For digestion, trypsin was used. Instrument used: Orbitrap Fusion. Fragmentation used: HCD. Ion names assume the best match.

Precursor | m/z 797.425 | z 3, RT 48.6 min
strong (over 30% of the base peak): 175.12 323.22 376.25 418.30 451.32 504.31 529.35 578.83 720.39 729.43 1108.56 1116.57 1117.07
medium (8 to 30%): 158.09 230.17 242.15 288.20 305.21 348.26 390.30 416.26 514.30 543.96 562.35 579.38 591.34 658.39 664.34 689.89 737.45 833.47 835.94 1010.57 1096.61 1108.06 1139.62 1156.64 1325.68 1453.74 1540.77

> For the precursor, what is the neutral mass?
In daltons, 2389.253, from (m/z − 1.00728) × 3.

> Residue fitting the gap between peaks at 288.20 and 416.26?
The gap is 128.06, which matches glutamine (Q), residue mass 128.06.

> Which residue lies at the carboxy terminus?
R (arginine).

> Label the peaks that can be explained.
158.09 y_1-NH3 | 175.12 y_1 | 242.15 internal IQ | 288.20 y_2 | 305.21 whole tag | 348.26 a_1 | 376.25 b_1 | 416.26 y_3 | 504.31 b_2 | 514.30 y_9^2 | 529.35 y_4 | 578.83 y_10^2 | 591.34 b_3 | 658.39 y_5 | 720.39 b_4 | 729.43 y_6 | 833.47 b_5 | 835.94 y_16^2 | 1010.57 y_9-NH3 | 1139.62 y_10-NH3 | 1156.64 y_10 | 1325.68 y_12-NH3 | 1453.74 y_14-NH3 | 1540.77 y_15-NH3

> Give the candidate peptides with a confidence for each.
1. (tmtpro)-AQSELSGAADEAARAEIQIR: 0.99

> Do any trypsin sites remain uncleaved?
Yes: after R14 (1 in all).

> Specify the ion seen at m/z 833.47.
Ion: b_5. m/z: 833.47. Corresponds to the first 5 residues (AQSEL), charge 1+.

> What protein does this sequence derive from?
ATP synthase F(1) complex subunit delta, mitochondrial (Atp5f1d, P35434), residues 137 to 156 (not unique: other genes encoding it, 1).